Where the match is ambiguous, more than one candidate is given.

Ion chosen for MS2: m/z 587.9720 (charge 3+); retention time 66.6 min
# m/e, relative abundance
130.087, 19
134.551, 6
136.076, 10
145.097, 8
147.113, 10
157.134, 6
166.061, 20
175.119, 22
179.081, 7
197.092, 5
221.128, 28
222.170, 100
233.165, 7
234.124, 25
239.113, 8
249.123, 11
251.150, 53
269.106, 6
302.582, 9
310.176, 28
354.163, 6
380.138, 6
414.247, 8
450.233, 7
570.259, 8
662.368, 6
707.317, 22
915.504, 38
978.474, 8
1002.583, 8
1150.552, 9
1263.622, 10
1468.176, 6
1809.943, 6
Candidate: IHTFIATSAIHMEYK
Certainty: almost certain
Lower-ranked matches: -
Modifications: none; Chemical formula: C81H124N20O22S; Precursor error: +1.2 ppm; Backbone bonds with an ion: 7 of 14; Protein's organism: Cajanus cajan; Neutral mass: 1760.894 Da; Residues whose order the peaks leave open: I1-H2, T3-I5, A6-T7, S8-I10, M12-E13
Annotation: y1 +K at 147.11, y2 +Y at 310.18, y4 +ME at 570.26, y5 +H at 707.32, y5^2+ at 354.16, y8 +SAI at 978.47, y10 +AT at 1150.55, b2 +IH at 251.15, y1-NH3 at 130.09, immonium Y at 136.08

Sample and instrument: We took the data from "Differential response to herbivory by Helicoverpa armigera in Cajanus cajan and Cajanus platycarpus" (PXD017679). Taxon: Cajanus cajan. Conditions of this sample: material: leaf. Proteins were subjected to digestion with trypsin. MS instrument: Q Exactive HF.